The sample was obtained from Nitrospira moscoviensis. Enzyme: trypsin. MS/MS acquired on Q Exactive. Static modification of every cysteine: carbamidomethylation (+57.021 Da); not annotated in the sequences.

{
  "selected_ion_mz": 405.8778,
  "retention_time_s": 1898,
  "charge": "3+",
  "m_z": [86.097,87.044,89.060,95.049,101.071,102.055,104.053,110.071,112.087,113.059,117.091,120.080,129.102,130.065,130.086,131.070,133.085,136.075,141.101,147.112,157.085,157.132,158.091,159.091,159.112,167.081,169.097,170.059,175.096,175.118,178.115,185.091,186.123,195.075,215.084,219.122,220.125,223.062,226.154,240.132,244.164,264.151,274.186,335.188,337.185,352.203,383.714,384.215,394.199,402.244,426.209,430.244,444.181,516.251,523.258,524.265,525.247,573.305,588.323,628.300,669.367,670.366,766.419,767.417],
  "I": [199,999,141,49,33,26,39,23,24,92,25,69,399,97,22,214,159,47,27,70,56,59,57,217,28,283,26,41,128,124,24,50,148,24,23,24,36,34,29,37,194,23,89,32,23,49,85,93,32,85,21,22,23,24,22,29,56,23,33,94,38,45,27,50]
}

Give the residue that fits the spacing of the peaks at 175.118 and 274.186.
Measured gap 99.068 versus residue mass 99.068: a match to valine (V).

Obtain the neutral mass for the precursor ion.
1214.612 Da, obtained as 3 × (m/z − 1.00728).

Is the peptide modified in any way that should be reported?
No, none.

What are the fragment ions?
  175.118 y1 +R
  274.186 y2 +V
  402.244 y3 +Q
  588.323 y4 +W
  516.251 y8++
  628.300 b6
  158.091 y1-NH3
  157.132 a2
  86.097 imm L/I
  101.071 imm Q
  112.087 imm R-NH3
  159.091 imm W

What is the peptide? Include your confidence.
- ALRDGDWQVR - 0.99

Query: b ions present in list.
b6.